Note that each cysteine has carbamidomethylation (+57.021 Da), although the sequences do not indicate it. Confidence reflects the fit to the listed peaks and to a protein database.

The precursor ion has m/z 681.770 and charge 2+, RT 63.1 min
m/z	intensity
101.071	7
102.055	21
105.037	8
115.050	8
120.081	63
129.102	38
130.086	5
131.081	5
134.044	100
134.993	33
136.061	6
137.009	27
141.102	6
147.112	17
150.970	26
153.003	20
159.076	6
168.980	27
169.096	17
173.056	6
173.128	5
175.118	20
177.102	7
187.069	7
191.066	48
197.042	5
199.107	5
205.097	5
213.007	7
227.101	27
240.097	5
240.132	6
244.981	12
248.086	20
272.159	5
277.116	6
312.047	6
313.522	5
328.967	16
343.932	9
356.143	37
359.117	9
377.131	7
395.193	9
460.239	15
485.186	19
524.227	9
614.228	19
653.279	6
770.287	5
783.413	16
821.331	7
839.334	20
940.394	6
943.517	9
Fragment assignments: 102.06 Imm-E, 120.08 Imm-F, 134.04 y1, 141.10 a2, 169.10 b2, 173.06 y2-H2O, 191.07 y2, 248.09 y3, 356.14 int. PEE, 359.12 y4-H2O, 377.13 y4, 395.19 b4, 485.19 int. PEEE, 524.23 b5, 614.23 int. PEEEE, 653.28 b6, 821.33 b8-H2O, 839.33 b8
Top candidate: PAPEEEEGFEGGD
Est. probability: 99%
Mods: none | Molecular formula: C57H79N13O26 | Matched intensity: 49% | Backbone bonds with an ion: 9 of 12 | From protein: Drebrin (DBN1, F6WFH5) | Residues: 683-695 | Organism: Macaca mulatta | Neutral mass: 1361.525 Da

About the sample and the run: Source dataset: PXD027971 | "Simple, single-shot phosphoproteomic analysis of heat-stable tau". The study covers Macaca mulatta and Rattus norvegicus. Digested with trypsin. The mass spectrometer was Q Exactive.